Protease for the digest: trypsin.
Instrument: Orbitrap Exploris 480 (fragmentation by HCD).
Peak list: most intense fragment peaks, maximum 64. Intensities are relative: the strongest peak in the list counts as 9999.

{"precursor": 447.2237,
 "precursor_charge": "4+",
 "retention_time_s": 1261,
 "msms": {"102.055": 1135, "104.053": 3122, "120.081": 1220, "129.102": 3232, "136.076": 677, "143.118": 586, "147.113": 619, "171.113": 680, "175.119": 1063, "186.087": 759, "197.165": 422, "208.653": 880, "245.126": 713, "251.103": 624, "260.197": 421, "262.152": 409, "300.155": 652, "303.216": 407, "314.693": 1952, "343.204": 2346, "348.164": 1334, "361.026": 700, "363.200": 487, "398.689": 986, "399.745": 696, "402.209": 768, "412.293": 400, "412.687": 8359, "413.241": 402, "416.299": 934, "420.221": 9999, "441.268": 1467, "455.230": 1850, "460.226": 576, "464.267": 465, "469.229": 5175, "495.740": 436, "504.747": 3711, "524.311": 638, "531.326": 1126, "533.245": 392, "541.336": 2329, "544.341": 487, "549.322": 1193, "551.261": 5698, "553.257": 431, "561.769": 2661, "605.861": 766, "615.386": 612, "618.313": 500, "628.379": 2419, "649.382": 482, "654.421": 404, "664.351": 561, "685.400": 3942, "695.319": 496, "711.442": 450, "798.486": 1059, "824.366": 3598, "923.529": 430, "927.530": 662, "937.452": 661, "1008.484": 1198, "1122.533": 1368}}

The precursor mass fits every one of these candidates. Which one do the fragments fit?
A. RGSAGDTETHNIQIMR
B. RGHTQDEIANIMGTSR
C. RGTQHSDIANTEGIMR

Candidate B. Count of matched b and y ions: 1 for A, 17 for B and 1 for C.

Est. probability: 0.99
Annotation:
mz,ion
175.119,y1
262.152,y2
363.200,y3
420.221,y4
551.261,y5
664.351,y6
695.319,b6
348.164,b6^2
824.366,b7
412.687,b7^2
937.452,b8
469.229,b8^2
1008.484,b9
504.747,b9^2
1122.533,b10
561.769,b10^2
618.313,b11^2
245.126,y2-17
402.209,y4-18
533.245,y5-18
460.226,b8-18^2
495.740,b9-18^2
553.257,b10-17^2
186.087,internal AN
102.055,immonium E
104.053,immonium M
Another precursor seems to contribute: KLGIEIGPDLKR, 3+, precursor 446.94. Ions: y2 303.216, b4 412.293, y3 416.299, y4 531.326, b5 541.336, y5 628.379, b6 654.421, y6 685.400, b7 711.442, y7 798.486, y8 927.530